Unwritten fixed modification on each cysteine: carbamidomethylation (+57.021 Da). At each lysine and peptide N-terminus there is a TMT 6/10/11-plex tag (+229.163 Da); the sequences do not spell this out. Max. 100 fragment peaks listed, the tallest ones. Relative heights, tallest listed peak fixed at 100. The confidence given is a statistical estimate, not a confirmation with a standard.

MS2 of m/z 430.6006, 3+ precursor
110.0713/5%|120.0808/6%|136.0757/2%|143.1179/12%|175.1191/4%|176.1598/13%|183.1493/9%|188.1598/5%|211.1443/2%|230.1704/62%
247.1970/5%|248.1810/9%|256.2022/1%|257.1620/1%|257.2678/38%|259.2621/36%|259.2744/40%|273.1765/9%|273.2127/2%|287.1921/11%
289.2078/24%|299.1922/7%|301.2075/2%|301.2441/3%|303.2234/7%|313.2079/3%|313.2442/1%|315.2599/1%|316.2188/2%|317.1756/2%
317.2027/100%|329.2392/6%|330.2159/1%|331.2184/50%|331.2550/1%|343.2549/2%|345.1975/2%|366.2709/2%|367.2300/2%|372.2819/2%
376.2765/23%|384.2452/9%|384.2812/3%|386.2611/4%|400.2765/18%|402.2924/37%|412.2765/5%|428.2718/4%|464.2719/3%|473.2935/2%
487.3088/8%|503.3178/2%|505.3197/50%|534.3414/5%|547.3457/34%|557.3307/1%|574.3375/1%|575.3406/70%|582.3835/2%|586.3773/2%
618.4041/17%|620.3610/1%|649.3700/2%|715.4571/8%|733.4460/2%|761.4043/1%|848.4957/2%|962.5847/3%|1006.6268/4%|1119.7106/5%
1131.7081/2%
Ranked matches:
  TPFPIEK | 99%
Modifications: only the fixed ones
Elemental formula: C56[13C]8H102N10[15N]2O15
Theoretical neutral mass: 1288.7797 Da
Precursor error: +0.2 ppm
Intensity explained: 43%
Cleavages seen: 6 of 6
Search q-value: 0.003
Species: Bacillus subtilis
Order not shown by the fragments: none
Peak annotations: imm F = 120.0808 | intact tag = 230.1704 | a1+ = 303.2234 | b1+ = 331.2184 | y1+ = 376.2765 | a2+ = 400.2765 | b2+ = 428.2718 | y2-H2O+ = 487.3088 | y2+ = 505.3197 | a3+ = 547.3457 | b3-H2O+ = 557.3307 | b3+ = 575.3406 | y3+ = 618.4041 | y4+ = 715.4571

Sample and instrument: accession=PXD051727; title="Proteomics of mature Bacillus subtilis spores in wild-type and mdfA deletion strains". This sample is of Bacillus subtilis PY79 origin. Sample details: strain: PY79; material: mature spores; extract: high pH reversed-phase peptide fraction; fraction: 6. Digested with trypsin. The mass spectrometer was Orbitrap Fusion.